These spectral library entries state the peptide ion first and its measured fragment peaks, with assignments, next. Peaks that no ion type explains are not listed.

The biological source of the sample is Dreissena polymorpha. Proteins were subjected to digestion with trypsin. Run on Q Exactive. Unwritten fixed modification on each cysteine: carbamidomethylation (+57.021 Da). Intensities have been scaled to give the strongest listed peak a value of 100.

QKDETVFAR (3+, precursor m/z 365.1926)
393.2238 100 [y3]; 175.1187 59 [y1]; 120.0809 47 [b2-H2O++]; 246.1558 33 [y2]; 84.0813 22 [imm K-NH3]
492.2931 14 [y4]; 84.0451 12 [imm E-H2O]; 229.1291 11 [y2-NH3]; 158.0918 11 [y1-NH3]; 191.1174 10 [int(FA-CO)]
101.0714 10 [a1]; 376.1960 9 [y3-NH3]; 102.0553 9 [imm E]; 355.1602 8 [b3-NH3]; 240.1335 8 [b2-NH3]
584.2651 7 [b5-H2O]; 219.1122 7 [int(FA)]; 173.1282 6 [int(TV-CO)]; 602.2800 6 [b5]; 197.1152 3 [y3++]
484.2028 3 [b4-NH3]; 585.2537 3 [b5-NH3]; 239.1499 3 [b2-H2O]; 201.1235 3 [int(TV)]; 112.0869 3 [imm R-NH3]
292.6360 3 [b5-H2O++]
Match probability: 99%